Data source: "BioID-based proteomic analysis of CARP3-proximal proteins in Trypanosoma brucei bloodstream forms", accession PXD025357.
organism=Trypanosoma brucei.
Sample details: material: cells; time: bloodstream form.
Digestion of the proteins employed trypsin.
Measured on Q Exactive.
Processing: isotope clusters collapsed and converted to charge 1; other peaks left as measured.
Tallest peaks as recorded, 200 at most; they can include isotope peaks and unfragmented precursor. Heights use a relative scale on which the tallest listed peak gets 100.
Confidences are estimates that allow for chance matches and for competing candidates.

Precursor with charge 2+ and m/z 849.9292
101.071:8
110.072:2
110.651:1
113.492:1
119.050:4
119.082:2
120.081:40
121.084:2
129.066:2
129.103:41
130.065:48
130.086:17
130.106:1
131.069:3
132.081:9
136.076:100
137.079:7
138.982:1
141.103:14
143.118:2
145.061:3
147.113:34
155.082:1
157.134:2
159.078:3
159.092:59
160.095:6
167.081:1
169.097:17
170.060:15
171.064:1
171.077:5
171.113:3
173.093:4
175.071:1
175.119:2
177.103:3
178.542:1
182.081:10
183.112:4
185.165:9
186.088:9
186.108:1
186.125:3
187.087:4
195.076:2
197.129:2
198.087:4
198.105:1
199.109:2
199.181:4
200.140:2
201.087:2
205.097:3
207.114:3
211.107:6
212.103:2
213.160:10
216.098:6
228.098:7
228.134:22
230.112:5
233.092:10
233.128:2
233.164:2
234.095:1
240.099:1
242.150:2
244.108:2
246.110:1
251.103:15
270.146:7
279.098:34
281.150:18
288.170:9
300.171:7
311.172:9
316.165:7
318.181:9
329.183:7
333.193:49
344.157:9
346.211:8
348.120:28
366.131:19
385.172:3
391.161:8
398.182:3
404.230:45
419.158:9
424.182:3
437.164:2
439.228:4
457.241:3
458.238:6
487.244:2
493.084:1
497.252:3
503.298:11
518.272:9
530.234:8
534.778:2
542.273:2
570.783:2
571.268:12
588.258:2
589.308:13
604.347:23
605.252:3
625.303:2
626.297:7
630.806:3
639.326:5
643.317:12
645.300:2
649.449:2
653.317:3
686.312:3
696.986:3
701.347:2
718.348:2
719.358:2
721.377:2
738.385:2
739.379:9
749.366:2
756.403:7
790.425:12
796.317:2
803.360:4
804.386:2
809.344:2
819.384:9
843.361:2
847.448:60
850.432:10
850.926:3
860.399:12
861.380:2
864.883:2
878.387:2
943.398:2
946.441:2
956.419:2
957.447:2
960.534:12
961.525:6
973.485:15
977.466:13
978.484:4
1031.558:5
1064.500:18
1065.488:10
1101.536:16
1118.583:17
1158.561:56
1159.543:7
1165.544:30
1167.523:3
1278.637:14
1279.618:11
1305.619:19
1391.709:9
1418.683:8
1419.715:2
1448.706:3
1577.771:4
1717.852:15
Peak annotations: 101.071 is imm Q; 120.081 is imm F; 121.084 is imm F isotope; 136.076 is imm Y; 137.079 is imm Y isotope; 182.081 is y1; 281.150 is y2; 318.181 is int(GFL); 487.244 is b9++; 542.273 is b10-H2O++; 570.783 is b11-H2O++; 571.268 is b11-NH3++; 653.317 is b12++; 701.347 is b13-NH3++; 803.360 is b7; 843.361 is b8-NH3; 860.399 is b8; 973.485 is b9; 1101.536 is b10; 1158.561 is b11; 1305.619 is b12; 1418.683 is b13
First choice: KLADNC(+57.02)TGLQGFLVY
Assignment confidence: 0.99
Modifications: carbamidomethylation on C6
Molecular formula: C76H119N19O23S
Calculated monoisotopic mass: 1697.8447 Da
Error: -0.5 ppm
Matched intensity: 23%
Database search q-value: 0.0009
Protein: Tubulin alpha chain (TB927.1.2340, Q4GYY5)
Position in protein: 124-138
Neutral mass: 1697.844 Da
Cleavage: one end was not made by the enzyme
Stretches of unproven order: K1-T7